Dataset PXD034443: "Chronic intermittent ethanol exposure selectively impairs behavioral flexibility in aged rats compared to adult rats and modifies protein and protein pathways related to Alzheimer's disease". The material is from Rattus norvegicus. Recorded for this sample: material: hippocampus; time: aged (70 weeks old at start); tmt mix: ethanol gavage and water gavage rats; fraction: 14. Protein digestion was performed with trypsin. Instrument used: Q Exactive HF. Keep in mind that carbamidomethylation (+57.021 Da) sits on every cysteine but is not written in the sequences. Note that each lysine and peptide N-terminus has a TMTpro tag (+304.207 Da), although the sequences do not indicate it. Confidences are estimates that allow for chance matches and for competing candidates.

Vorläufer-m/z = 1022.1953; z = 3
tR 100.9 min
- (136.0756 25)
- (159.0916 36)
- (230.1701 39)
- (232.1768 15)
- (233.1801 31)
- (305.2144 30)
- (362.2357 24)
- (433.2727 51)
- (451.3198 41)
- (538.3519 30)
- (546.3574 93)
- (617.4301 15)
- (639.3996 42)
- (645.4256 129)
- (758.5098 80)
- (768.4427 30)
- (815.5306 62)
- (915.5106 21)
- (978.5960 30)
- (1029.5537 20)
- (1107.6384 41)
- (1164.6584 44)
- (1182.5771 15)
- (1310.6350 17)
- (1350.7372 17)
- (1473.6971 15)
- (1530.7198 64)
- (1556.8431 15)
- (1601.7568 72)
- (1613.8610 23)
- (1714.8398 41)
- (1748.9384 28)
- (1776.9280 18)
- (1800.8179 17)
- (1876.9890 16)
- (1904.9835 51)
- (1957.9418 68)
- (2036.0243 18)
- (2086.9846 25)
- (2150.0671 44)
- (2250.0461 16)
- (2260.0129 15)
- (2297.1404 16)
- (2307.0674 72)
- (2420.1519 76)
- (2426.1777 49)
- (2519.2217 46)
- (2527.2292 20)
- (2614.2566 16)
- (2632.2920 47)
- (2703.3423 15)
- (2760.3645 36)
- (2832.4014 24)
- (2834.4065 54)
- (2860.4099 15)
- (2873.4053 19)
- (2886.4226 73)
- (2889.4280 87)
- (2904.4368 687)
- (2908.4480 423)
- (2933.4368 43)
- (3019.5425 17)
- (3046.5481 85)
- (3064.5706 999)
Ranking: unassigned
Observed mass: 3063.564 Da